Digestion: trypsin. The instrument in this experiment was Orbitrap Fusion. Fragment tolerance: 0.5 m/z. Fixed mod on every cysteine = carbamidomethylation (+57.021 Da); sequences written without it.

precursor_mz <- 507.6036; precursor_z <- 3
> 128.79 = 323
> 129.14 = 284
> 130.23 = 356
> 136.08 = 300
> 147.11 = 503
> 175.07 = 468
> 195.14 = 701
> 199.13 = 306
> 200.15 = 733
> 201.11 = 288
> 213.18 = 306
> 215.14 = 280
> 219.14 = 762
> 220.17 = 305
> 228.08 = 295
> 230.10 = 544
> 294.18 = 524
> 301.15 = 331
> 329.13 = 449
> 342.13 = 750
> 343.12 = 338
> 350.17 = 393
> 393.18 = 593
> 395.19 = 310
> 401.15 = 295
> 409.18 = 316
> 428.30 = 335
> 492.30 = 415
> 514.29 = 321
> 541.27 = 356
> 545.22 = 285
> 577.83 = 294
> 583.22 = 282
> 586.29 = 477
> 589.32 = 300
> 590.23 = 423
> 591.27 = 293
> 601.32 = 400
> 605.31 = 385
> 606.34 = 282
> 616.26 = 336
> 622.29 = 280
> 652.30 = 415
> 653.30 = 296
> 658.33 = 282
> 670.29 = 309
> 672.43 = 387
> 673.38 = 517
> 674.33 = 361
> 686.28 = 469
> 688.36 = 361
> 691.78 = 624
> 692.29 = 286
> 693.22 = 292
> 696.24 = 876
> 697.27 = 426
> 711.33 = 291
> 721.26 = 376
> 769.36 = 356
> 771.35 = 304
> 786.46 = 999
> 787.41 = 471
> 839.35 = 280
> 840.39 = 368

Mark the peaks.
147.11: y1 +K | 294.18: y2 +M(ox) | 393.18: y3 +V | 492.30: y4 +V | 605.31: y5 +L | 839.35: y7 +SM(ox) | 541.27: y9++ +LQ | 711.33: y12++ +FGH | 769.36: b7 | 129.14: y1-H2O | 219.14: a2

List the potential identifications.
VFGHLQSM(ox)LVVM(ox)K
Certainty: 0.99
Alternative assignments: none in contention

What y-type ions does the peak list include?
y1, y2, y3, y4, y5, y7, y9 and y12.